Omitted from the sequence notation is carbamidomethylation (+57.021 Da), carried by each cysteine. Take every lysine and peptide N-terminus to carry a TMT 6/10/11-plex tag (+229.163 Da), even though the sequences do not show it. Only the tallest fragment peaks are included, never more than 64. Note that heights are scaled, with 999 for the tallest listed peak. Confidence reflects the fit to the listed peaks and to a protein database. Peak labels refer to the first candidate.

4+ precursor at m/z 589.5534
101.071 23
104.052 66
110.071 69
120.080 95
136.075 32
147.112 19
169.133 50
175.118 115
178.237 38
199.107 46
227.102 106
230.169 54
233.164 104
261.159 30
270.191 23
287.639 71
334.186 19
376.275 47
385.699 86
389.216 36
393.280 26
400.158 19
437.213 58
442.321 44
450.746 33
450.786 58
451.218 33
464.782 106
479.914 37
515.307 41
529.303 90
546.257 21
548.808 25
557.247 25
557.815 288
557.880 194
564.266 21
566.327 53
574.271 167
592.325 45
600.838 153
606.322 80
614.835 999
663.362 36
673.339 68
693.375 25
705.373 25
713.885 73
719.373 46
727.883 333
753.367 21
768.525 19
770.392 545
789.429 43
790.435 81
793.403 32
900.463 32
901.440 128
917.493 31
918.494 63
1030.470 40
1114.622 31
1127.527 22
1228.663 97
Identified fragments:
- immonium M, 104.052
- immonium H, 110.071
- immonium F, 120.080
- y1, 175.118
- internal PE-CO, 199.107
- internal PE, 227.102
- whole tag, 230.169
- y4 2+, 287.639
- internal PVH, 334.186
- y6 2+, 385.699
- internal HFD, 400.158
- y3, 437.213
- y7 2+, 451.218
- b6 2+, 464.782
- b7 2+, 529.303
- b8-H2O 2+, 548.808
- y4-NH3, 557.247
- b8 2+, 557.815
- y9 2+, 564.266
- y4, 574.271
- b9-NH3 2+, 606.322
- b9 2+, 614.835
- b10 2+, 663.362
- y5, 673.339
- b11-NH3 2+, 719.373
- b11 2+, 727.883
- y6-NH3, 753.367
- b5, 768.525
- y6, 770.392
- b12 2+, 793.403
- y7, 901.440
- y8, 1030.470
- b8, 1114.622
- y9, 1127.527
- b9, 1228.663
Matches:
1. RVVIACEGNPEMPVHFDR (prob. 99%)
Mods: only the fixed ones
Elemental formula: C99[13C]4H164N29[15N]O29S2
Mass error: +0.8 ppm
Explained intensity: 73%
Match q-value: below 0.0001
Source protein: Ribonuclease 4 (RNASE4, A0ABI7XWQ2)
Location: 128-145
Species: Felis catus
Neutral mass: 2354.184 Da

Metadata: The biological material was derived from Felis catus. Protease for the digest: trypsin. Instrument used: Orbitrap Fusion Lumos.